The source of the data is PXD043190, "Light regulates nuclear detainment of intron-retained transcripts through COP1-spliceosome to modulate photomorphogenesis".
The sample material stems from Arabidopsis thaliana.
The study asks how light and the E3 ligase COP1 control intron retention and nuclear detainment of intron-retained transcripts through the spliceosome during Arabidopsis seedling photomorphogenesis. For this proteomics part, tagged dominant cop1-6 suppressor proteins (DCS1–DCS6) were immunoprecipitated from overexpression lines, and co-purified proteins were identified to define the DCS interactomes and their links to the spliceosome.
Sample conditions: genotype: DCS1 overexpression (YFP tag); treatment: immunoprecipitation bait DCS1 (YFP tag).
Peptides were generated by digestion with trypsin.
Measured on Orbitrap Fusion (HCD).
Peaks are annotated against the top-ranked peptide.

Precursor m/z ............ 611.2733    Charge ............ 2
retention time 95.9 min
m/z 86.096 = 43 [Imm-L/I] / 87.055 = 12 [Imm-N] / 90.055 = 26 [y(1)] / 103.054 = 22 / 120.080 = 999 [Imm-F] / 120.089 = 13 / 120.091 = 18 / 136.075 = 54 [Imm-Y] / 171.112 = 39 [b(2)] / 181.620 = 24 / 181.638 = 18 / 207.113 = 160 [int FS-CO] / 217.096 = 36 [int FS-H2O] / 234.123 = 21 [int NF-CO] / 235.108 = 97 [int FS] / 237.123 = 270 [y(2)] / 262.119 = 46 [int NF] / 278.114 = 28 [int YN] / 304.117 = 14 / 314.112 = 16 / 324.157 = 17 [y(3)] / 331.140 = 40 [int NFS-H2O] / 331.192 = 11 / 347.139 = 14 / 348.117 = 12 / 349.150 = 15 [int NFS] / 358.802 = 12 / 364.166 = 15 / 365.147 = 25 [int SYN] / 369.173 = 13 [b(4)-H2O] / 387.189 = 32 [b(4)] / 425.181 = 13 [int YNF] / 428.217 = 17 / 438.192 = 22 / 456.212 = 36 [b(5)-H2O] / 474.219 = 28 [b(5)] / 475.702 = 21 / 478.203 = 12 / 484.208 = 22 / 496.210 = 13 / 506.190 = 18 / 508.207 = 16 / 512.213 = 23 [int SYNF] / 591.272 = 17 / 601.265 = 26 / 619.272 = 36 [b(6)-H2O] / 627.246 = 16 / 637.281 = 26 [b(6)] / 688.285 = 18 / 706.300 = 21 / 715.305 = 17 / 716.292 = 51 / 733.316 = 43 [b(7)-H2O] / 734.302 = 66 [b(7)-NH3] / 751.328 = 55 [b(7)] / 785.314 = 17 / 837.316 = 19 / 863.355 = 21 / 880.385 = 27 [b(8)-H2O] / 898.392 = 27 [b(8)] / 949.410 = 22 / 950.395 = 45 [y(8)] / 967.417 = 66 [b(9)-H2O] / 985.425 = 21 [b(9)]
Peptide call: LGTDSYNFSFA
Confidence in the match: confident, 99%
Could also be: none found
Modified residues: none
Precursor error: -2.4 ppm
Bonds covered: 9 of 10
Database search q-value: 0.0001
Peptide ends: one end was not made by the enzyme
Residues the ladder does not order: L1-G2